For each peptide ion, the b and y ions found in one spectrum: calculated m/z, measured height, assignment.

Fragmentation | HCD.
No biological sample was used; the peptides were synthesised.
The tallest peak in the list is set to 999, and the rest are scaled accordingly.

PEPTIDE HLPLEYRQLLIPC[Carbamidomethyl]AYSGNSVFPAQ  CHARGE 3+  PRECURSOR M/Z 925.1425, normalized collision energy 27
147.076,232 <y1>
218.114,81 <y2>
251.150,327 <b2>
315.166,999 <y3>
462.235,283 <y4>
575.822,75 <b9++>
632.364,134 <b10++>
688.906,343 <b11++>
852.966,38 <b14++>
934.498,41 <b15++>
1107.062,47 <b19++>
1156.596,205 <b20++>
1157.070,262 <y20++>
1230.131,600 <b21++>
1263.721,37 <b10>
1376.805,245 <b11>

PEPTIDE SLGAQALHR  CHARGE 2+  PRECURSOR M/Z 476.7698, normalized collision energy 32
175.119,329 <y1>
201.123,322 <b2>
258.145,209 <b3>
312.178,134 <y2>
329.182,40 <b4>
376.712,260 <y7++>
425.262,77 <y3>
433.254,97 <y8++>
496.299,292 <y4>
624.358,318 <y5>
695.395,152 <y6>
752.416,999 <y7>

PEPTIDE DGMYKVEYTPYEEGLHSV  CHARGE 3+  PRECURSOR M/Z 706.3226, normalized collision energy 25
118.086,23 <y1>
205.118,188 <y2>
228.134,86 <y4++>
304.096,56 <b3>
342.177,69 <y3>
412.186,13 <b7++>
455.261,28 <y4>
467.159,23 <b4>
493.718,34 <b8++>
512.283,122 <y5>
515.746,999 <y9++>
544.242,115 <b9++>
566.269,92 <y10++>
641.325,125 <y6>
694.323,98 <b6>
738.821,23 <b12++>
770.368,168 <y7>
823.365,164 <b7>
825.904,19 <y14++>
907.436,35 <y15++>
933.431,123 <y8>
986.429,164 <b8>
1030.484,391 <y9>
1087.476,219 <b9>

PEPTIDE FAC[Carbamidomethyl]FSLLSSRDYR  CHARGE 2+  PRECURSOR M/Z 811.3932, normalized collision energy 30
175.119,79 <y1>
219.113,21 <b2>
338.182,999 <y2>
379.143,76 <b3>
548.791,20 <y9++>
622.325,15 <y10++>
702.340,27 <y11++>
737.859,31 <y12++>
783.374,21 <y6>
1096.575,17 <y9>
1284.604,720 <b11>
1447.667,33 <b12>

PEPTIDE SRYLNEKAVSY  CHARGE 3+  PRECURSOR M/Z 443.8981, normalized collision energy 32
182.081,999 <y1>
244.140,197 <b2>
269.113,291 <y2>
382.190,16 <b6++>
407.204,227 <b3>
446.238,48 <b7++>
481.756,451 <b8++>
520.288,294 <b4>
531.291,114 <b9++>
567.314,44 <y5>
574.807,35 <b10++>
634.331,307 <b5>
696.356,18 <y6>
763.373,544 <b6>
891.468,146 <b7>
962.505,41 <b8>

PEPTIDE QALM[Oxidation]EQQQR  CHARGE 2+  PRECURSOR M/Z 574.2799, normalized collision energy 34
175.119,666 <y1>
200.103,215 <b2>
303.178,275 <y2>
313.187,144 <b3>
418.190,128 <y6++>
431.236,430 <y3>
559.295,562 <y4>
688.337,999 <y5>
835.373,389 <y6>
948.457,322 <y7>
1019.494,111 <y8>

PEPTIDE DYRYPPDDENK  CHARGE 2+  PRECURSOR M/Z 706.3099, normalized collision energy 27
147.113,92 <y1>
261.156,223 <y2>
279.098,11 <b2>
348.161,10 <b5++>
390.198,109 <y3>
435.199,106 <b3>
505.225,156 <y4>
511.714,11 <b8++>
567.265,31 <y9++>
576.236,20 <b9++>
598.262,159 <b4>
648.796,999 <y10++>
695.315,66 <b5>
717.305,55 <y6>
792.367,40 <b6>
814.358,137 <y7>
907.394,193 <b7>
977.421,55 <y8>
1022.421,212 <b8>
1151.464,237 <b9>
1265.507,118 <b10>

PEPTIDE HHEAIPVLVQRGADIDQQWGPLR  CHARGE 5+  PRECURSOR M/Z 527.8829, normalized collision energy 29
175.119,170 <y1>
193.132,33 <y3++>
202.587,16 <b3++>
221.642,35 <y4++>
229.119,63 <b6+++>
238.106,102 <b4++>
275.125,227 <b2>
288.203,43 <y2>
294.648,73 <b5++>
314.682,41 <y5++>
343.174,229 <b6++>
378.711,38 <y6++>
385.256,246 <y3>
392.709,76 <b7++>
404.168,90 <b3>
442.277,999 <y4>
446.586,88 <b12+++>
449.251,46 <b8++>
475.205,534 <b4>
500.254,41 <y8++>
584.644,18 <b16+++>
588.289,636 <b5>
617.999,102 <y16+++>
627.331,73 <b17+++>
628.357,750 <y5>
640.865,23 <b11++>
669.375,45 <b12++>
683.373,24 <y18+++>
685.342,24 <b6>
704.894,48 <b13++>
756.389,164 <y13++>
762.408,212 <b14++>
784.410,121 <b7>
818.950,71 <b15++>
820.419,33 <y14++>
869.953,42 <y15++>
876.463,99 <b16++>
897.494,44 <b8>
926.495,188 <y16++>
940.492,33 <b17++>
976.029,36 <y17++>
999.501,28 <y8>
1097.561,29 <b19++>

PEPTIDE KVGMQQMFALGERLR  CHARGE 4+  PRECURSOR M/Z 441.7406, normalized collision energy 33
175.119,467 <y1>
222.656,37 <y3++>
228.171,32 <b2>
272.649,34 <b5++>
285.192,42 <b3>
288.203,62 <y2>
315.688,53 <y5++>
336.679,18 <b6++>
372.230,129 <y6++>
407.748,487 <y7++>
416.233,90 <b4>
444.304,25 <y3>
481.283,999 <y8++>
544.291,87 <b5>
546.803,504 <y9++>
610.832,102 <y10++>
630.368,43 <y5>
672.350,65 <b6>
674.861,24 <y11++>

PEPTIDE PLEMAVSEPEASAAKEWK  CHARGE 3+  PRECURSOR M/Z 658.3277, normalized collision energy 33
147.113,175 <y1>
211.144,573 <b2>
331.187,25 <y5++>
333.192,341 <y2>
340.187,685 <b3>
366.706,33 <y6++>
410.222,133 <y7++>
445.740,81 <y8++>
462.235,124 <y3>
471.227,205 <b4>
542.264,521 <b5>
558.788,999 <y10++>
590.330,134 <y4>
623.309,30 <y11++>
641.333,313 <b6>
661.367,303 <y5>
666.825,112 <y12++>
716.359,115 <y13++>
728.365,105 <b7>
732.404,250 <y6>
751.878,79 <y14++>
817.398,38 <y15++>
819.436,423 <y7>
857.407,225 <b8>
881.919,120 <y16++>
890.473,576 <y8>
938.461,43 <y17++>
1019.516,223 <y9>
1116.568,863 <y10>
1245.611,42 <y11>
1332.643,212 <y12>